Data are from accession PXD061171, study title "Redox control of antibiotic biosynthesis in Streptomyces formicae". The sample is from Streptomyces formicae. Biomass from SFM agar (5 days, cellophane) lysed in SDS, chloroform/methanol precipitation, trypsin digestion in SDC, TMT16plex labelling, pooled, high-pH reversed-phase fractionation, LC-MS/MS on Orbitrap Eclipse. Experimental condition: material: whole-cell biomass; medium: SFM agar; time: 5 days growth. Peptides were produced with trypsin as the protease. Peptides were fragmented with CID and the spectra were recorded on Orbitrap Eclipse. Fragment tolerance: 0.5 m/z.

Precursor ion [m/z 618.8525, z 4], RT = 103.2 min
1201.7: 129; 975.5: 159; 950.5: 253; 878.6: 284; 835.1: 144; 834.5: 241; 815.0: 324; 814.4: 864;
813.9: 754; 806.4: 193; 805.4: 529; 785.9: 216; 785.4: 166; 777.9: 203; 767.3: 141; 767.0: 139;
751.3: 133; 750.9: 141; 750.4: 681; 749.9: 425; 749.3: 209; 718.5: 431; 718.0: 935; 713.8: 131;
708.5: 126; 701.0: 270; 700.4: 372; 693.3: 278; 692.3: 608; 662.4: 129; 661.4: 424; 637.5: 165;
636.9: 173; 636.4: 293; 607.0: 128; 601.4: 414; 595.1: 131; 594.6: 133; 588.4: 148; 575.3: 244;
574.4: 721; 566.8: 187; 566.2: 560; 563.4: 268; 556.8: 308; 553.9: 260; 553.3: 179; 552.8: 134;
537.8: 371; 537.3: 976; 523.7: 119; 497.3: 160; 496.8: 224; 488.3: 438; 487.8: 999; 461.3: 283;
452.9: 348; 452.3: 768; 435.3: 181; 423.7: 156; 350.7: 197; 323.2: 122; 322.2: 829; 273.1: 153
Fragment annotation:
- y16++, 814.4
- y2+, 322.2
- b3+, 574.4
- y14++, 750.4
- y5+, 692.3
- y6+, 805.4
- b5+, 718.5
- b4+, 661.4
- y13++ or b5-H2O+, 700.4
- y12++, 636.4
- b2+, 461.3
- y5+ isotope, 693.3
- y4+, 563.4
- b3+ isotope, 575.3
- b16++, 834.5
- y15++, 785.9
- b15++, 777.9
- y6+ isotope, 806.4
- y3+, 435.3
- y8+, 975.5
- b13++, 713.8
- b4+ isotope, 662.4
- b10+, 1201.7
- y9++, 523.7
Peptide: (+304.21)-GVISGQGAVQPGAAGLLEQIFR, 99%
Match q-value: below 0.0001 | From protein: DUF3710 domain-containing protein (KY5_5998, A0A291QHM4) | Protein positions: 176-197 | Precursor neutral mass: 2471.381 Da